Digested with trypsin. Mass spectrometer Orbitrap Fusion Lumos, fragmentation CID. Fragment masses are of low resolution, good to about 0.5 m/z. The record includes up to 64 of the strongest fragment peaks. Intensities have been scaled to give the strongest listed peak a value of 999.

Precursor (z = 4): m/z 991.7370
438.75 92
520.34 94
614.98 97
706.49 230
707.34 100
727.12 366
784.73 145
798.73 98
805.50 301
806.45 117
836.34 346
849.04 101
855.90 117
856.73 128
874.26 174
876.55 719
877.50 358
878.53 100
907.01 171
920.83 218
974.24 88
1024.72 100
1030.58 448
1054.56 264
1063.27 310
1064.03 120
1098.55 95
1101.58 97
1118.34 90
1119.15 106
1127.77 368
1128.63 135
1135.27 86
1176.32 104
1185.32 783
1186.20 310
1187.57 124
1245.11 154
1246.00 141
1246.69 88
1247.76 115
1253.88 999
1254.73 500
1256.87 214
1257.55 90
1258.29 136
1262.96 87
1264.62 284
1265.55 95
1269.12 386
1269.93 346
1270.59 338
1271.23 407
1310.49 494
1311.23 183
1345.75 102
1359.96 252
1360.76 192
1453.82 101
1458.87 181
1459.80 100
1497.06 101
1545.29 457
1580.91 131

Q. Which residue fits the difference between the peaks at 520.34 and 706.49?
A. The distance between the peaks is 186.15, which fits the residue mass of tryptophan (W), 186.08.

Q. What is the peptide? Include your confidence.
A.
1. [TMTpro]-SQWVAPSSVVLHDEGQNEEDVEK[TMTpro]EEETER (confident, 99%)

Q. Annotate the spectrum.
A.
b2	520.34
b3	706.49
b3 isotope	707.34
y9^2+	727.12
b12^2+	798.73
b4	805.50
b4 isotope	806.45
y18^3+	836.34
y11^2+	849.04
b5	876.55
b5 isotope	877.50
y20^3+	907.01
b14^2+	920.83
y24^3+	1030.58
y15^2+	1063.27
b24^3+	1101.58
y16^2+	1127.77
y17^2+	1185.32
b26^3+	1187.57
b9	1246.69
b20-18^2+	1247.76
y18^2+	1253.88
b20^2+	1256.87
y19^2+	1310.49
b10	1345.75
y20^2+	1359.96
b11	1458.87
b11 isotope	1459.80

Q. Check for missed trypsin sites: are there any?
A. Yes; the enzyme missed 1, after K23.